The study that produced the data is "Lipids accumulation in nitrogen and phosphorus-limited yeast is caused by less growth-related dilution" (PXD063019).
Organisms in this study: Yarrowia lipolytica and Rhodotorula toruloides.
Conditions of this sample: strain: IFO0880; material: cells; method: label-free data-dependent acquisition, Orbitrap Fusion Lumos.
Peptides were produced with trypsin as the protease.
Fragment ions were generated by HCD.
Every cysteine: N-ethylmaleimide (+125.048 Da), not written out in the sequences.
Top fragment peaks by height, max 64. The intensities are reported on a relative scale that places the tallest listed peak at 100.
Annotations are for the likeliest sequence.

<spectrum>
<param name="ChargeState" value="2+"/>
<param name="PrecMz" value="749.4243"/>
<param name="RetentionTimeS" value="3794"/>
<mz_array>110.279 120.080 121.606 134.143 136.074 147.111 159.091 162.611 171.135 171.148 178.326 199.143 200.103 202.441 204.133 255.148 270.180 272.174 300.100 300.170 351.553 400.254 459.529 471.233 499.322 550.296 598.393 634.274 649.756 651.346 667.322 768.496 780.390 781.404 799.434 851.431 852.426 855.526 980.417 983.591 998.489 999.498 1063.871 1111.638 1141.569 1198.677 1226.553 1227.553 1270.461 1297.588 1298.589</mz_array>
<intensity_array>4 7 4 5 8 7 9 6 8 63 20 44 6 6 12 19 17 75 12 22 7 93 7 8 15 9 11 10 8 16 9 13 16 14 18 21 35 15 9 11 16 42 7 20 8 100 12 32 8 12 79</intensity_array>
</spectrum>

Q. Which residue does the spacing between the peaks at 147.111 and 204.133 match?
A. The peaks are 57.022 apart, matching glycine (G) with residue mass 57.021.

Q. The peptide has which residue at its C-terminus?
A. Lysine [K].

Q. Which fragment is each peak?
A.
147.111 → y1
159.091 → imm. W
204.133 → y2
270.180 → int GIV
272.174 → a2
300.170 → b2
400.254 → y4
499.322 → y5
598.393 → y6
768.496 → y8
855.526 → y9
983.591 → y10
1111.638 → y12
1198.677 → y13

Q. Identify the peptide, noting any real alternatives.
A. WISGAQSGIVVPVGK, probability 99%

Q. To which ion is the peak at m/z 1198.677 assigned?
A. You are looking at y13 at m/z 1198.677, which corresponds to the last 13 residues (SGAQSGIVVPVGK), charge 1+.

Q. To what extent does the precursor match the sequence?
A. The computed m/z is 749.4248; the error is therefore -0.7 ppm.